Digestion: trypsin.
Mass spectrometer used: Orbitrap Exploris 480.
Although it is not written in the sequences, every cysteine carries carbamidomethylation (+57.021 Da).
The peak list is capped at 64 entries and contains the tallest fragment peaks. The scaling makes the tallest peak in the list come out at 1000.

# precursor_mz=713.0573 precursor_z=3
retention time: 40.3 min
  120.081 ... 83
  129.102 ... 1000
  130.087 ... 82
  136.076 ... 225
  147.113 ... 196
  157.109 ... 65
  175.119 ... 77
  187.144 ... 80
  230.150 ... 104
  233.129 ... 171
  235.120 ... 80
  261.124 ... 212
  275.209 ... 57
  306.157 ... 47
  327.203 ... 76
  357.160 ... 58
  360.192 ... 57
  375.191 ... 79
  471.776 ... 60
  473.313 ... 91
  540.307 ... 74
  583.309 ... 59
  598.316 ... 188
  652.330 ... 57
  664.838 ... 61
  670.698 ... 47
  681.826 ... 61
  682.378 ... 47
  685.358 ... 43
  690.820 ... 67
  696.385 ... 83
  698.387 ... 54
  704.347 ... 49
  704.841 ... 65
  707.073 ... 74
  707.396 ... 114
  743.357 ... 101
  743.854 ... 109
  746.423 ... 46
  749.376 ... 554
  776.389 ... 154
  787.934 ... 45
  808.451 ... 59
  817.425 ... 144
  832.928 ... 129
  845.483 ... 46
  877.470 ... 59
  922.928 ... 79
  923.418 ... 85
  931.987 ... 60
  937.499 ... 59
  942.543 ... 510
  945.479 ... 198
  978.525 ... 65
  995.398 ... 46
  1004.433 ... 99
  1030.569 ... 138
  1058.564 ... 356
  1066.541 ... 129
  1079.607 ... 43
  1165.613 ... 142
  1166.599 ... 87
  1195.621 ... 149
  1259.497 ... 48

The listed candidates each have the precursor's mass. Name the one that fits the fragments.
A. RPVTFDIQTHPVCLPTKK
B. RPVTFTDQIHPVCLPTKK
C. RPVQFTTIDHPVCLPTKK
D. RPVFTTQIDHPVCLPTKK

Pick B, RPVTFTDQIHPVCLPTKK. Counting the matched b and y ions gives 16 for A, 18 for B, 16 for C and 16 for D.

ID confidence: confident
Ion assignments:
- imm(F), 120.081
- y1-H2O, 129.102
- y1-NH3, 130.087
- y1, 147.113
- y2, 275.209
- int(PTK), 327.203
- int(PVC), 357.160
- y8²⁺, 471.776
- y4, 473.313
- y9²⁺, 540.307
- b10²⁺, 598.316
- b6-NH3, 685.358
- b12²⁺, 696.385
- y6, 746.423
- b13²⁺, 776.389
- b7, 817.425
- b14²⁺, 832.928
- y7, 845.483
- b16²⁺, 931.987
- y8, 942.543
- b8, 945.479
- a9, 1030.569
- b9, 1058.564
- y9, 1079.607
- b10, 1195.621